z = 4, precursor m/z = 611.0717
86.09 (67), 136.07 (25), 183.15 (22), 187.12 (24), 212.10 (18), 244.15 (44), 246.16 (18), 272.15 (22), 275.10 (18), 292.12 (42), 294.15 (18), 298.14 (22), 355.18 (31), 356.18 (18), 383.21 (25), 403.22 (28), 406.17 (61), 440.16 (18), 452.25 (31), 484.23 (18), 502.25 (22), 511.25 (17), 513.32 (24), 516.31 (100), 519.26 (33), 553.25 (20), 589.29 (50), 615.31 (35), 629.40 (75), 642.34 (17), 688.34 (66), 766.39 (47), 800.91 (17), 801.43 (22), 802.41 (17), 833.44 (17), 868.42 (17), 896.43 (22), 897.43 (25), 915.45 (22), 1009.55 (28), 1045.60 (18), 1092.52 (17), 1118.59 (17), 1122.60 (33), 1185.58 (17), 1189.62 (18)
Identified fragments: 502.25 -> y4+ | 589.29 -> y5+ | 688.34 -> y6+ | 801.43 -> y7+ | 406.17 -> b3+ | 519.26 -> b4+ | 356.18 -> y3-NH3+ | 1009.55 -> y18-H2O++ | 615.31 -> b5-NH3+ | 294.15 -> int. VGH
Candidates:
- YQNLLPLFVGHNMLLVSEEPK: good
Modifications: none | Molecular formula: C113H177N27O31S | Calculated monoisotopic mass: 2440.2825 Da | Precursor error: -10.1 ppm | Neutral mass: 2440.258 Da | Order not shown by the fragments: Y1-N3, L5-L14, E18-K21

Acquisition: The sample comes from Homo sapiens. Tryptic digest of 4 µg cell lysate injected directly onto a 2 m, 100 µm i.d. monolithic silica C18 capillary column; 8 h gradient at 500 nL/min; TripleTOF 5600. Sample conditions: strain: 201B7 induced pluripotent stem cell line (passage 32); material: cell lysate tryptic digest. Protease used: trypsin. Recorded on TripleTOF 5600.